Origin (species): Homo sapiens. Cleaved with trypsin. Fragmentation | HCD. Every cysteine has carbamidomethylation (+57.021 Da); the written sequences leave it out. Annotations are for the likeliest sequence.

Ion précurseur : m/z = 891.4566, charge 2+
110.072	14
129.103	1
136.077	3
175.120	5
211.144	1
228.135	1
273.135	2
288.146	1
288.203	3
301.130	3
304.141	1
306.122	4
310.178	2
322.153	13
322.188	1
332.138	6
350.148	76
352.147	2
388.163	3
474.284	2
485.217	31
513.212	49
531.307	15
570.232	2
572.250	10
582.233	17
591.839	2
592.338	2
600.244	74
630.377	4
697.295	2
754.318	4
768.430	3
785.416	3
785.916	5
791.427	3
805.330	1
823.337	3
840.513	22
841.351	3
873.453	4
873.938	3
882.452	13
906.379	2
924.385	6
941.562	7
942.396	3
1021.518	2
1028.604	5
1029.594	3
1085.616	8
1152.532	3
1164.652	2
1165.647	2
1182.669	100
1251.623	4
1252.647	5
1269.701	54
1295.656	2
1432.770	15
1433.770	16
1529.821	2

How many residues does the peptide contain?
Length: 16 residues.

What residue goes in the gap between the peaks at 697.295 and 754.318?
Observed difference: 57.023. Matching residue: glycine (G). Residue mass: 57.021.

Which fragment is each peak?
- y1 +R, 175.120
- y2 +L, 288.203
- y3 +W, 474.284
- y4 +G, 531.307
- y5 +V, 630.377
- y7 +PL, 840.513
- y8 +T, 941.562
- y10 +GS, 1085.616
- y11 +P, 1182.669
- y11^2, 591.839
- y12 +S, 1269.701
- y13 +Y, 1432.770
- y14^2 +H, 785.416
- b3 +(-17.03)-QTH, 350.148
- b4 +Y, 513.212
- b5 +S, 600.244
- b6 +P, 697.295
- b7 +G, 754.318
- b8 +S, 841.351
- b9 +T, 942.396
- b11 +PL, 1152.532
- y11-H2O, 1164.652
- y11-NH3, 1165.647
- b3-H2O, 332.138
- b5-H2O, 582.233
- b8-H2O, 823.337
- b9-H2O, 924.385
- a3, 322.153
- a4, 485.217
- a5, 572.250
- precursor-H2O^2, 882.452
- PL internal, 211.144
- HY-CO internal, 273.135
- HY internal, 301.130
- HYS internal, 388.163
- Imm-H, 110.072
- Imm-Y, 136.077
- y11^2 isotope, 592.338
- y14^2 isotope, 785.916
- y13 isotope, 1433.770

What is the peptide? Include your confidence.
(-17.03)-QTHYSPGSTPLVGWLR (0.99)

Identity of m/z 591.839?
At m/z 591.839: y11^2, corresponding to the last 11 residues (PGSTPLVGWLR), charge 2+.

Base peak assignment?
The signal at m/z 1182.669 is annotated y11: the last 11 residues (PGSTPLVGWLR), charge 1+.

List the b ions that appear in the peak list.
b3, b4, b5, b6, b7, b8, b9 and b11.